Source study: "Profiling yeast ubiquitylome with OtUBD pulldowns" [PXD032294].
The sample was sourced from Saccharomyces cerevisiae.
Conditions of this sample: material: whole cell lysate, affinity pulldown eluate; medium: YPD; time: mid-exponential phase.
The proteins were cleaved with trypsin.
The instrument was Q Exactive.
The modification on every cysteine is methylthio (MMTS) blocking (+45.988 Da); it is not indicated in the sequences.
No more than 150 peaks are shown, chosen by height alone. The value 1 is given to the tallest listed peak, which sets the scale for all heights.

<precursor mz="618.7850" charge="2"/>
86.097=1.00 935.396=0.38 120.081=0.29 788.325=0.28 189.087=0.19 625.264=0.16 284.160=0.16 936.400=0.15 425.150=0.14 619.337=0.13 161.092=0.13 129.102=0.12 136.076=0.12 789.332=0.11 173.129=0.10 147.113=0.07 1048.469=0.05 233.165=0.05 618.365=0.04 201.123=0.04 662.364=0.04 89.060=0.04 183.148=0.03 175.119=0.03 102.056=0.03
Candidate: TSIFYSLCEK
Probability correct: 99%
Modified residues: only the fixed ones
Molecular formula: C55H85N11O17S2
Calculated mass: 1235.5566 Da
Error: -1.0 ppm
Cleavages seen: 6 of 9
Protein's organism: Saccharomyces cerevisiae
Precursor neutral mass: 1235.555 Da
Order not fixed by the main ion series: T1-S2, S6-L7, C8-E9
Matched peaks: 86.097 [immonium L/I] | 102.056 [immonium E] | 120.081 [immonium F] | 129.102 [y1-H2O+] | 136.076 [immonium Y] | 147.113 [y1+] | 161.092 [a2+] | 173.129 [int SI-CO] | 189.087 [b2+] | 201.123 [int SI] | 284.160 [b3-H2O+] | 425.150 [y3+] | 625.264 [y5+] | 788.325 [y6+] | 789.332 [y6+ isotope] | 935.396 [y7+] | 936.400 [y7+ isotope] | 1048.469 [y8+]